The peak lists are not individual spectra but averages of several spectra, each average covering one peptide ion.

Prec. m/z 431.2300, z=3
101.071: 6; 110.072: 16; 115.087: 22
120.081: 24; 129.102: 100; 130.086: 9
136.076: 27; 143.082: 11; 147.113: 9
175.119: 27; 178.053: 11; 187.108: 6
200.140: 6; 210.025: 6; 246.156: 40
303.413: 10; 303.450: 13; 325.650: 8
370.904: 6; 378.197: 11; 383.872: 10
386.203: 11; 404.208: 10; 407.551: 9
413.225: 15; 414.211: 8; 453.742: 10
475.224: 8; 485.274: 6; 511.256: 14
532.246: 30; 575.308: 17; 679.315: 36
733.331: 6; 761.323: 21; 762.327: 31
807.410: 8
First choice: AAKDVKFGNDAR (prob. 99%)
Modified residues: none
Formula: C55H90N18O18
Monoisotopic mass: 1290.6680 Da
Share of listed intensity explained: 48%
Protein: Chaperonin GroEL (groEL, P0A6F5)
Stretches of unproven order: N9-D10
Fragment annotation: 246.156 = y2, 679.315 = y6, 532.246 = y5, 175.119 = y1, 120.081 = Imm-F, 115.087 = a2, 575.308 = y10(2+), 511.256 = y9(2+), 386.203 = b4, 143.082 = b2, 404.208 = y7(2+), 453.742 = y8(2+), 383.872 = y10(3+), 407.551 = y11(3+), 807.410 = y7, 475.224 = y4, 485.274 = b5, 200.140 = int. AK

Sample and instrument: The sample was obtained from Escherichia coli. The peptide ions were fragmented by HCD.